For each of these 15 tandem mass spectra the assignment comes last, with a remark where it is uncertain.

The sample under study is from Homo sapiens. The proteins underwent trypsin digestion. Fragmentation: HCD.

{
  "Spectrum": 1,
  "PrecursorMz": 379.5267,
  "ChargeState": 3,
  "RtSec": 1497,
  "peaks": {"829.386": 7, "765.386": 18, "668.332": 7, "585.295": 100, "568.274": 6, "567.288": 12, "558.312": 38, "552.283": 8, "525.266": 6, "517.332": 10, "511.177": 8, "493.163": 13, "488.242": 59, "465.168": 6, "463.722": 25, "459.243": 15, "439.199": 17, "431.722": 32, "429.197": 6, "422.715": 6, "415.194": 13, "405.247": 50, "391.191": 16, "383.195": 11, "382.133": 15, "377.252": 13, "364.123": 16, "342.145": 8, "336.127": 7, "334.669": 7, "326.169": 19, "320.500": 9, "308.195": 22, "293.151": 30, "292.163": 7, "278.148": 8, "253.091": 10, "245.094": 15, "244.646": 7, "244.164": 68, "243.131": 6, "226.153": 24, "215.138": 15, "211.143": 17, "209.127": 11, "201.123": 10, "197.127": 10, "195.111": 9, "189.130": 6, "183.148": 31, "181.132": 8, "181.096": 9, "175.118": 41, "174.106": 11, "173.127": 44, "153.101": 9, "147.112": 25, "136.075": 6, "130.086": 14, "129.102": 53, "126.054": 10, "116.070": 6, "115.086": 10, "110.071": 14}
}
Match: LPPPM(ox)PPSER, probability 0.99
Fragment annotation:
mz,ion
175.118,y1
183.148,a2
211.143,b2
292.163,int PPP
293.151,y5++
308.195,b3
342.145,int PPM(ox)
377.252,a4
383.195,y7-CH4SO++
391.191,y3
405.247,b4
415.194,y7++
431.722,y8-CH4SO++
439.199,int PPPM(ox)
463.722,y8++
488.242,y4
552.283,b5
567.288,y5-H2O
568.274,y5-NH3
585.295,y5
668.332,y6-CH4SO
765.386,y7-CH4SO
829.386,y7

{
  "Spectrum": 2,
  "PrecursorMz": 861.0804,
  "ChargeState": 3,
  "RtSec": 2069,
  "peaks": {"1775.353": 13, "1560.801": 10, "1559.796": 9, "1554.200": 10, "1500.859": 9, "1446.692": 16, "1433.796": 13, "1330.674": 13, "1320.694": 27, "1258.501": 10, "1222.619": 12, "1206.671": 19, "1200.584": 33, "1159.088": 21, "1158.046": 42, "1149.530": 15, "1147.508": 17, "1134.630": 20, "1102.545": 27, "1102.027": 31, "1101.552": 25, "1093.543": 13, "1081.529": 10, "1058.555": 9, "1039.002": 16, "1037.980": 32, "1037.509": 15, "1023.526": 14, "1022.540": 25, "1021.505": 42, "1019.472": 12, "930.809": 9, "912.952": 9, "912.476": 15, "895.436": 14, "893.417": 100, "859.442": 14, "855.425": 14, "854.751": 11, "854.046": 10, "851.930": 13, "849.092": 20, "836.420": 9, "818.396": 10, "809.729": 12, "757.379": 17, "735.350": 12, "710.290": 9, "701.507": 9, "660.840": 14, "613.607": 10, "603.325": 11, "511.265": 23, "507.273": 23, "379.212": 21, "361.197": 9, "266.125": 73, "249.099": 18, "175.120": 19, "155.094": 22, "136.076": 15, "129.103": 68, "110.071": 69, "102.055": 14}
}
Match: HQIQSYTC(cam)EIDALKGTNDSLMR at M+1, probability 0.90
Fragment annotation:
mz,ion
102.055,immonium E
110.071,immonium H
136.076,immonium Y
175.120,y1
249.099,b2-NH3
266.125,b2
361.197,b3-H2O
379.212,b3
507.273,b4
511.265,y9++
603.325,y11++
660.840,y12++
735.350,y6
757.379,b6
818.396,y7-H2O
854.751,precursor-H2O+++
893.417,y8
1021.505,y9
1037.980,b18++
1147.508,b9
1149.530,y20-NH3++
1158.046,y20++

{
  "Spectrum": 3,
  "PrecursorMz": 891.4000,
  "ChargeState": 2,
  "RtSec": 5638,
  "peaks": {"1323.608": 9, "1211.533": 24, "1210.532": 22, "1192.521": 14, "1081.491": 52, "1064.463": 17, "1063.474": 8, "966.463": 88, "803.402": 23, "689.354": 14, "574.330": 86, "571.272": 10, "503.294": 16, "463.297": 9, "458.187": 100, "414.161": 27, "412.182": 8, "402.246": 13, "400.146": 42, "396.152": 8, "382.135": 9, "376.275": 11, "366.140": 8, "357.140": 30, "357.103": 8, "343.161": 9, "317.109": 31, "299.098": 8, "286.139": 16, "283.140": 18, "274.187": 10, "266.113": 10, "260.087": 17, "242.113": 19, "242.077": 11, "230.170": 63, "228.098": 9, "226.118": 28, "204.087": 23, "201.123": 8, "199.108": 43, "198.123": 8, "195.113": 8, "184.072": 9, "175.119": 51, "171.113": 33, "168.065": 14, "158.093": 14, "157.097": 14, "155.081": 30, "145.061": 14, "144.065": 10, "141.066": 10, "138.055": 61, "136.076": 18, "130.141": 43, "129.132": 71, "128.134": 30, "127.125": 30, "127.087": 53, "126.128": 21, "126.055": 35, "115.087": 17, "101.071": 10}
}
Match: (ac)-TGSGDIENYNDATQVR, probability 0.99
Fragment annotation:
mz,ion
101.071,immonium Q
136.076,immonium Y
144.065,b1
158.093,y1-NH3
175.119,y1
242.077,int SGD-H2O
260.087,int SGD
274.187,y2
286.139,int GDI
317.109,int GSGD
402.246,y3
503.294,y4
574.330,y5
689.354,y6
803.402,y7
966.463,y8
1063.474,y9-NH3
1192.521,y10-NH3

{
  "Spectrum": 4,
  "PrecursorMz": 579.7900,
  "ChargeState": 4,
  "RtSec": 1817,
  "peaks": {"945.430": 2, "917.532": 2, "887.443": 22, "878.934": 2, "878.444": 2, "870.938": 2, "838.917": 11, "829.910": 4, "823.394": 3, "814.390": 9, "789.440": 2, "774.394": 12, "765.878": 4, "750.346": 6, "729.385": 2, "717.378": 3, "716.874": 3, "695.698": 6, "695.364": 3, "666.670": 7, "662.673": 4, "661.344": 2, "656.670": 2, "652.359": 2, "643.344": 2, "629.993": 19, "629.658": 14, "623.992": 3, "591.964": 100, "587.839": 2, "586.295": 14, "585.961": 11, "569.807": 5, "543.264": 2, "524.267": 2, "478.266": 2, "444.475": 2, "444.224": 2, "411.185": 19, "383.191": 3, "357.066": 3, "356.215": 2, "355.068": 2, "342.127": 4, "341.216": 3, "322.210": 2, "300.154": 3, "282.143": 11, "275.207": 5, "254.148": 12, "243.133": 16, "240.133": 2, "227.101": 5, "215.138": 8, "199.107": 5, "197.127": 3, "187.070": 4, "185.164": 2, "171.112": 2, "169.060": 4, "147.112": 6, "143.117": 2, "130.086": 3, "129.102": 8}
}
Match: EGLELPEDEEEKKKQEEKK at M+1, probability 0.90
Fragment annotation:
mz,ion
129.102,y1-H2O
130.086,y1-NH3
143.117,int GL-CO
147.112,y1
169.060,b2-H2O
171.112,int GL
187.070,b2
199.107,int PE-CO
215.138,int LE-CO
227.101,int PE
243.133,int LE
275.207,y2
282.143,b3-H2O
300.154,b3
342.127,int PED
356.215,int LEL
411.185,b4-H2O
524.267,b5-H2O
587.839,y9++
591.964,y14+++
629.658,y15+++
629.993,y15+++ isotope
652.359,y10++
661.344,y5
765.878,y12-NH3++
774.394,y12++
789.440,y6
829.910,y13-H2O++
838.917,y13++
878.444,y14-H2O++
878.934,y14-NH3++
887.443,y14++
917.532,y7

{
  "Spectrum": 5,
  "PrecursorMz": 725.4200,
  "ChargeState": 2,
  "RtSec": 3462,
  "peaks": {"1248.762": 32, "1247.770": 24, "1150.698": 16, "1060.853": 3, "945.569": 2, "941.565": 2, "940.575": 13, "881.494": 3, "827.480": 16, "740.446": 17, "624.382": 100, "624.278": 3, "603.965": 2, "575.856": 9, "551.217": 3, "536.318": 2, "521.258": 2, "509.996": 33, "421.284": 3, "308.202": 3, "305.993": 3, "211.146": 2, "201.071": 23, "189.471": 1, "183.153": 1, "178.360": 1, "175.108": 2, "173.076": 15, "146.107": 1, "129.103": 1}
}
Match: MAPPLLSPGLGLQR, probability 0.90
Fragment annotation:
mz,ion
183.153,int PL-CO
211.146,int PL
308.202,int PPL
421.284,int PPLL
575.856,y11++
624.382,y12++
740.446,y7
827.480,y8
940.575,y9
1150.698,y11
1247.770,y12
1248.762,y12 isotope

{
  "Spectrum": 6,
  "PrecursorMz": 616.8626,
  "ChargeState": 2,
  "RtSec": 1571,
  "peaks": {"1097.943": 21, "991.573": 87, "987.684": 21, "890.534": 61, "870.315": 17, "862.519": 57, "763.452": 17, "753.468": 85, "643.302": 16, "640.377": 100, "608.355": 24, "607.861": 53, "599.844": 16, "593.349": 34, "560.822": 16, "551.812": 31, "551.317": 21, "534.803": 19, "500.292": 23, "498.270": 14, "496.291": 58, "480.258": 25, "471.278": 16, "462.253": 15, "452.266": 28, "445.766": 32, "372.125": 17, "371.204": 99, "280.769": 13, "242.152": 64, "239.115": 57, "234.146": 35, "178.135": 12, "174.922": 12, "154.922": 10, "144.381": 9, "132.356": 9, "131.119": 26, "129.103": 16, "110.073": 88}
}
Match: LQTHIGLVHSK, probability 0.99
Fragment annotation:
mz,ion
110.073,immonium H
129.103,y1-H2O
234.146,y2
239.115,int TH
242.152,b2
371.204,y3
445.766,y8++
452.266,y4-H2O
462.253,b4-H2O
480.258,b4
496.291,y9++
500.292,b9++
534.803,b10-H2O++
551.317,y10-H2O++
551.812,y10-NH3++
593.349,b5
607.861,precursor-H2O++
608.355,precursor-NH3++
640.377,y6
753.468,y7
763.452,b7
862.519,b8
890.534,y8
991.573,y9

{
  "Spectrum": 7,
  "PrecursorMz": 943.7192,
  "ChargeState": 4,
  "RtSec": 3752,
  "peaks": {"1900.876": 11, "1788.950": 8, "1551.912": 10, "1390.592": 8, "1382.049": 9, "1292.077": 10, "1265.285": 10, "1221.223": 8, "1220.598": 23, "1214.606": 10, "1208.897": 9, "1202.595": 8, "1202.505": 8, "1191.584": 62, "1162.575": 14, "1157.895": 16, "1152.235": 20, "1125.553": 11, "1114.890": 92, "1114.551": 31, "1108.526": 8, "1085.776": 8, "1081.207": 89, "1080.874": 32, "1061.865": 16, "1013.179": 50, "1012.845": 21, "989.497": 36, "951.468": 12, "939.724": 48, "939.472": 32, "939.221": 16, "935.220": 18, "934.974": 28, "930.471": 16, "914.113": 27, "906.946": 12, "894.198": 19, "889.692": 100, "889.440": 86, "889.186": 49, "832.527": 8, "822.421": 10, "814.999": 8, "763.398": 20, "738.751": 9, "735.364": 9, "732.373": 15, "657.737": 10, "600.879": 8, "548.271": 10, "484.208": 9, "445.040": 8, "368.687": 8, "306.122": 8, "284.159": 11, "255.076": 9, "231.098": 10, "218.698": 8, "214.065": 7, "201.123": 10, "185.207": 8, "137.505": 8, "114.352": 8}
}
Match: LSTETGFALLGGHPC(cam)FLTTQDIHLGVNESLTDTAR, probability 0.60; alternatively another sequence or form, probability 0.40
Fragment annotation:
mz,ion
201.123,b2
284.159,b3-H2O
763.398,y7
939.221,precursor-H2O++++
939.472,precursor-NH3++++
939.724,precursor-NH3++++ isotope
951.468,y26+++
1012.845,y28+++
1013.179,y28+++ isotope
1061.865,y29+++
1080.874,y30+++
1081.207,y30+++ isotope
1114.551,y31+++
1114.890,y31+++ isotope
1162.575,y11

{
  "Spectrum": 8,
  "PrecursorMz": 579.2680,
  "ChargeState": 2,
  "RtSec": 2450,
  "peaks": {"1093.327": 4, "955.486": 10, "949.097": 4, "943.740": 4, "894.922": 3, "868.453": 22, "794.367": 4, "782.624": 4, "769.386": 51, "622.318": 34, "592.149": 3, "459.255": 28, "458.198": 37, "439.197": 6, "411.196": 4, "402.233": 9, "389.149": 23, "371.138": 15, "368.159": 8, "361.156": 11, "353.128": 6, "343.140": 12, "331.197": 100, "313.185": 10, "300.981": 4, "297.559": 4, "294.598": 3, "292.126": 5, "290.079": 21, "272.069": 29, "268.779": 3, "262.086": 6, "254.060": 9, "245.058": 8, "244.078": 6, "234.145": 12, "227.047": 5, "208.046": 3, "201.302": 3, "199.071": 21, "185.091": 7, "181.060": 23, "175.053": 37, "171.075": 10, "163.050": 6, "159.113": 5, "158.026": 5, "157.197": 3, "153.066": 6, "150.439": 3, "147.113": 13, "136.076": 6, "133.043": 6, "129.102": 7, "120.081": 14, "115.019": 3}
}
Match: (ac)-C(cam)SVFYGAPSK, probability 0.99
Fragment annotation:
mz,ion
120.081,immonium F
129.102,y1-H2O
133.043,immonium C(cam)
136.076,immonium Y
147.113,y1
175.053,a1
185.091,int PS
234.145,y2
262.086,a2
272.069,b2-H2O
290.079,b2
292.126,int YGA
313.185,y3-H2O
331.197,y3
361.156,a3
368.159,int FYG
371.138,b3-H2O
389.149,b3
402.233,y4
439.197,int FYGA
459.255,y5
622.318,y6
769.386,y7
868.453,y8
955.486,y9

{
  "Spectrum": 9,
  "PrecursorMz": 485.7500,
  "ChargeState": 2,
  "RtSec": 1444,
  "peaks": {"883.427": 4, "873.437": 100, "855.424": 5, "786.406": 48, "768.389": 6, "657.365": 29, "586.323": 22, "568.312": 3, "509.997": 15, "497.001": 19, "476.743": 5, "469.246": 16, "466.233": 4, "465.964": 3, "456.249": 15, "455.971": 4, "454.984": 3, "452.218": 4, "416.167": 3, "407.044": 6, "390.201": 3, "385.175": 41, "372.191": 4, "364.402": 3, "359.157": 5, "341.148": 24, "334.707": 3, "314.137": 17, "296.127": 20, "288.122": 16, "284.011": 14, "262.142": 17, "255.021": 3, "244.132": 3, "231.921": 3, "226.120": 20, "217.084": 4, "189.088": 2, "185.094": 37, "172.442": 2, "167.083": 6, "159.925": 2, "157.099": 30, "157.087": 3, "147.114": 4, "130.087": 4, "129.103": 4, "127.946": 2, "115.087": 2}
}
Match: PSEAVPQDK, probability 0.99
Fragment annotation:
mz,ion
129.103,y1-H2O
130.087,y1-NH3
147.114,y1
157.099,a2
167.083,b2-H2O
185.094,b2
189.088,int SE-CO
217.084,int SE
226.120,int PQ
244.132,y4++
262.142,y2
288.122,int SEA
296.127,b3-H2O
314.137,b3
341.148,int PQD
372.191,y3-H2O
385.175,b4
390.201,y3
466.233,b5-H2O
469.246,y4-H2O
476.743,precursor-H2O++
568.312,y5-H2O
586.323,y5
657.365,y6
768.389,y7-H2O
786.406,y7
855.424,y8-H2O
873.437,y8

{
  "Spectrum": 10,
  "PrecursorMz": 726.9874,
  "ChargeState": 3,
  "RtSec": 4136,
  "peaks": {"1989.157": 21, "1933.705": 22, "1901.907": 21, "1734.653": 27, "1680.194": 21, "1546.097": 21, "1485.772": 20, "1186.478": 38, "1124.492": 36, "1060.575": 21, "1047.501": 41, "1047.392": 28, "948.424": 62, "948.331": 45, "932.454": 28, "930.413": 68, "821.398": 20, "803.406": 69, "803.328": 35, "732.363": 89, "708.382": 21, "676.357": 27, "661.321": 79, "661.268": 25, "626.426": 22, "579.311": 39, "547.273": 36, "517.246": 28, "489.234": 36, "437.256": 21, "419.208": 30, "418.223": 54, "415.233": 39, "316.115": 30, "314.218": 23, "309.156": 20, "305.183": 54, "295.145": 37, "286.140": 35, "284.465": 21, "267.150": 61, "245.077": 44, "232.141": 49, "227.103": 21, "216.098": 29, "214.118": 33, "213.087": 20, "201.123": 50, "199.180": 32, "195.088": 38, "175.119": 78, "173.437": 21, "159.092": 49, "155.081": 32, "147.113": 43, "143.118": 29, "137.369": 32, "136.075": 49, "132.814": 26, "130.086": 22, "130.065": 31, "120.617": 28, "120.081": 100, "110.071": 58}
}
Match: FFGHGAEDSLADQAAN(deam)EWGR, probability 0.70; alternatively FFGHGAEDSLADQ(deam)AANEWGR, probability 0.20
Fragment annotation (top candidate):
mz,ion
110.071,immonium H
120.081,immonium F
159.092,immonium W
175.119,y1
232.141,y2
267.150,a2
295.145,b2
316.115,int AED
418.223,y3
547.273,y4

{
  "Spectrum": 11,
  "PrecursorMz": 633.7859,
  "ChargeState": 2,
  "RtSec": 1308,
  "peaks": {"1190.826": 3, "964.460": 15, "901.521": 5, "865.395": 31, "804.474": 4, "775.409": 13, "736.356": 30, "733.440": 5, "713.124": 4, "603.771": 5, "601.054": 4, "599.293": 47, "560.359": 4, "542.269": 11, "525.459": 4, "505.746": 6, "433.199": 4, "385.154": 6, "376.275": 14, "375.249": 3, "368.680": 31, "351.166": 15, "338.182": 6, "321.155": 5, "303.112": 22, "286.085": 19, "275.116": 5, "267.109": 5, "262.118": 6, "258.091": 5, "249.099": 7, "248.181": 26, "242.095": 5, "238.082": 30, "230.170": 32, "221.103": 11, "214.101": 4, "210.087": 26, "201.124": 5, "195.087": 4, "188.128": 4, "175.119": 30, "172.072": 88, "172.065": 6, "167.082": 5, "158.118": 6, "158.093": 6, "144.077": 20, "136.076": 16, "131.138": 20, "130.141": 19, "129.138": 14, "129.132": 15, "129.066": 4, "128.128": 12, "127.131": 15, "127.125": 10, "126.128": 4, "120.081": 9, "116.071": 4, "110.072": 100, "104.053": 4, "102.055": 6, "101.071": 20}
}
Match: (carb)-QMVEHGGFYR, probability 0.99
Fragment annotation:
mz,ion
101.071,immonium Q
102.055,immonium E
104.053,immonium M
110.072,immonium H
120.081,immonium F
136.076,immonium Y
144.077,a1
158.093,y1-NH3
172.072,b1
175.119,y1
195.087,int HG
249.099,int EH-H2O
262.118,int GGF
267.109,int EH
275.116,a2
286.085,b2-NH3
303.112,b2
321.155,y2-NH3
338.182,y2
368.680,y6++
385.154,b3-NH3
433.199,y7++
542.269,y4
599.293,y5
736.356,y6
865.395,y7
964.460,y8

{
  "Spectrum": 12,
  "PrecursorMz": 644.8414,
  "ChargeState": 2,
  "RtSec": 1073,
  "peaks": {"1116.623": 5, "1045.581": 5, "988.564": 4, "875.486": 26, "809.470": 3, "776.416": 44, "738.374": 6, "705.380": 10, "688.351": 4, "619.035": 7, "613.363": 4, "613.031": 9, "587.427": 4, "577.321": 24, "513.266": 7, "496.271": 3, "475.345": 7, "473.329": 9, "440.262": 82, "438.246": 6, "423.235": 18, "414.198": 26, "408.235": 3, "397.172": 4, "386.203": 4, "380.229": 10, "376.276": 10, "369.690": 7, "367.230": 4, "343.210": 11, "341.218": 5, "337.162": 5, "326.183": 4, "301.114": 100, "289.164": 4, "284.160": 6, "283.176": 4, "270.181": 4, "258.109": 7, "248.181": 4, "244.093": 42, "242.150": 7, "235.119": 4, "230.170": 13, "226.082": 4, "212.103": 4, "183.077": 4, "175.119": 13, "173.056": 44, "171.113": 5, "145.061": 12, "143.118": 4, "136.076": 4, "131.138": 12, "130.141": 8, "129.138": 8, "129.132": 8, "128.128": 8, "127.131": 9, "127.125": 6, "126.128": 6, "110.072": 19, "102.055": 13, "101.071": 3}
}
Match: (carb)-EAGLVAQHPPAR, probability 0.99
Fragment annotation:
mz,ion
101.071,immonium Q
102.055,immonium E
110.072,immonium H
143.118,int GL-CO
145.061,a1
171.113,int GL
173.056,b1
175.119,y1
226.082,b2-H2O
235.119,int HP
242.150,int AGL
244.093,b2
270.181,int GLV
301.114,b3
326.183,y3-NH3
337.162,int AQH
341.218,int AGLV
343.210,y3
386.203,a4
414.198,b4
423.235,y4-NH3
438.246,y8++
440.262,y4
513.266,b5
577.321,y5
688.351,y6-NH3
705.380,y6
776.416,y7
875.486,y8
988.564,y9
1045.581,y10
1116.623,y11

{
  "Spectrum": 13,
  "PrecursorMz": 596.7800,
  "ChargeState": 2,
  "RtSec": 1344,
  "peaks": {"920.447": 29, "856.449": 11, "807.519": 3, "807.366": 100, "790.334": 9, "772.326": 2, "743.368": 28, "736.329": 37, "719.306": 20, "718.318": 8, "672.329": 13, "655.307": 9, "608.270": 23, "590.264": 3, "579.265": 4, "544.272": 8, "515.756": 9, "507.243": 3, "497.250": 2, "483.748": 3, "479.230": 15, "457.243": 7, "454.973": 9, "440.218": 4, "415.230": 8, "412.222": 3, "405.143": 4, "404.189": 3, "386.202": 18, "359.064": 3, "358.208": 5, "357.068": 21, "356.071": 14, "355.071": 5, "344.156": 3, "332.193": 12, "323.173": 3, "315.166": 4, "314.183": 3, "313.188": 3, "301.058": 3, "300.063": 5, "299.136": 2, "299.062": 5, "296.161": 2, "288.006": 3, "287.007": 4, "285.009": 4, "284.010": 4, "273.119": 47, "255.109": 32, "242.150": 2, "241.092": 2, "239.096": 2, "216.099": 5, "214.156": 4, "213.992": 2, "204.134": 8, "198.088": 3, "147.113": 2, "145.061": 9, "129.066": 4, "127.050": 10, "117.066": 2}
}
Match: GSQLAQEM(ox)QGK, probability 0.90
Fragment annotation:
mz,ion
117.066,a2
127.050,b2-H2O
145.061,b2
147.113,y1
198.088,int SQ-H2O
204.134,y2
214.156,int QL-CO
216.099,int SQ
242.150,int QL
255.109,b3-H2O
273.119,b3
313.188,int QLA
314.183,y3-H2O
315.166,y3-NH3
332.193,y3
358.208,a4
386.202,b4
404.189,y7++
405.143,int QEM(ox)
415.230,y4-CH4SO
440.218,b5-NH3
457.243,b5
479.230,y4
515.756,y9-H2O++
544.272,y5-CH4SO
590.264,y5-H2O
608.270,y5
672.329,y6-CH4SO
718.318,y6-H2O
719.306,y6-NH3
736.329,y6
743.368,y7-CH4SO
790.334,y7-NH3
807.366,y7
856.449,y8-CH4SO
920.447,y8

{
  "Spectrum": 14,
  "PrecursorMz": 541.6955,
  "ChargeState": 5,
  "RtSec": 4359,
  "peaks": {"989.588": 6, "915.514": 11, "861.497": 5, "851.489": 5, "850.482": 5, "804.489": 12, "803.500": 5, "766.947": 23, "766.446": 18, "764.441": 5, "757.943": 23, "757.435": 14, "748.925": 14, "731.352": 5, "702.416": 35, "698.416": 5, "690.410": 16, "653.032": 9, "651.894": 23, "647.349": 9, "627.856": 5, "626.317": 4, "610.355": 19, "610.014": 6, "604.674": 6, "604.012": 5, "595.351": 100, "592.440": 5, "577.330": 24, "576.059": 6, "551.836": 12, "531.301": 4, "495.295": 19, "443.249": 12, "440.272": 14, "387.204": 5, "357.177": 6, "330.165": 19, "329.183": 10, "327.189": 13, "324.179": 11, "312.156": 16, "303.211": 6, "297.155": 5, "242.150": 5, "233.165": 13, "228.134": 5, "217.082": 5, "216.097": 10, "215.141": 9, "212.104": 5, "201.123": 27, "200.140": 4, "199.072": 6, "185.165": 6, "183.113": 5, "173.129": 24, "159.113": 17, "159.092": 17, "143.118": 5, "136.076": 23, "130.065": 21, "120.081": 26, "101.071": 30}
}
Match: LSELSNSQQSVQTLSLWLIHHRK, probability 0.99
Fragment annotation:
mz,ion
101.071,immonium Q
159.092,immonium W
173.129,a2
183.113,b2-H2O
199.072,int SE-H2O
200.140,int VQ-CO
201.123,b2
215.141,int TL
216.097,int SQ
217.082,int SE
228.134,int VQ
303.211,y2
312.156,b3-H2O
329.183,int VQT
330.165,b3
387.204,int SLW
440.272,y3
443.249,b4
495.295,y7++
551.836,y8++
577.330,y4
595.351,y9++
626.317,b6-H2O
651.894,y10++
690.410,y5
702.416,y11++
731.352,b7
757.435,y12-H2O++
757.943,y12-H2O++ isotope
766.446,y12++
766.947,y12++ isotope
803.500,y6
850.482,y14-H2O++
989.588,y7

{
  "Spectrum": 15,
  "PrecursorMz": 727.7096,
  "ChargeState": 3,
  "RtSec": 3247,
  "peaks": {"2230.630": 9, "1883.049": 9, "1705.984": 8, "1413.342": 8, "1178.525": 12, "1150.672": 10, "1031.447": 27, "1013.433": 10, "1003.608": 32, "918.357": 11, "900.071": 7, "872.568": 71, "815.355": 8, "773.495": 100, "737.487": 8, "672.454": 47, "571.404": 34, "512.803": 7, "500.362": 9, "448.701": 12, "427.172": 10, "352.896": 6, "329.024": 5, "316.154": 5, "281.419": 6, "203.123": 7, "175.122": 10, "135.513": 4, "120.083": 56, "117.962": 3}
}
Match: EVSM(ox)PDADGLFMVTTAVIIR, probability 0.90
Fragment annotation:
mz,ion
120.083,immonium F
175.122,y1
316.154,b3
500.362,y4
571.404,y5
672.454,y6
773.495,y7
872.568,y8
918.357,b9
1003.608,y9
1013.433,b10-H2O
1031.447,b10
1150.672,y10
1178.525,b11